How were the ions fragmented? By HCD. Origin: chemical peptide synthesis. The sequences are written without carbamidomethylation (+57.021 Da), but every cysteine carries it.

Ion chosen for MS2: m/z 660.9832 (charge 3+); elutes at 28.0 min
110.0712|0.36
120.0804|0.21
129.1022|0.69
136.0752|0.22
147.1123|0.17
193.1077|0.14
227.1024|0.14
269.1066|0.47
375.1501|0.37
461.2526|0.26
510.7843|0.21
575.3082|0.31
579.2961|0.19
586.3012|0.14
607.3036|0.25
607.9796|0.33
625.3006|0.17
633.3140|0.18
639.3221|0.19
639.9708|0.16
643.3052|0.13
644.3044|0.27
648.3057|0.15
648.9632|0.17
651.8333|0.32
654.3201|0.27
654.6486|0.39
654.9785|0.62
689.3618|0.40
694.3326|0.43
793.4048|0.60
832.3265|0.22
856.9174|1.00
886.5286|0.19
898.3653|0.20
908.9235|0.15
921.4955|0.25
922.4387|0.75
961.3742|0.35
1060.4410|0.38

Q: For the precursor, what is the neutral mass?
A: 1979.928 Da, which is the difference m/z − 1.00728 multiplied by 3.

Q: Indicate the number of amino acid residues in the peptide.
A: Residue count: 18.

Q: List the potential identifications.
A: HMGYDIDEVKVSSTSQGK (confidence 99%)

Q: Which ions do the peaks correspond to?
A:
| m/z | ion |
|---|---|
| 110.0712 | H immonium |
| 129.1022 | y1-H2O |
| 136.0752 | Y immonium |
| 147.1123 | y1 |
| 269.1066 | b2 |
| 461.2526 | y9 2+ |
| 510.7843 | y10 2+ |
| 575.3082 | y11 2+ |
| 607.3036 | y6 |
| 644.3044 | b11 2+ |
| 654.9785 | p-H2O 3+ |
| 689.3618 | y13 2+ |
| 694.3326 | y7 |
| 793.4048 | y8 |
| 832.3265 | b7 |
| 856.9174 | y16 2+ |
| 921.4955 | y9 |
| 922.4387 | y17 2+ |
| 961.3742 | b8 |
| 1060.4410 | b9 |

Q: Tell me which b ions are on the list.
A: b2, b7, b8, b9 and b11.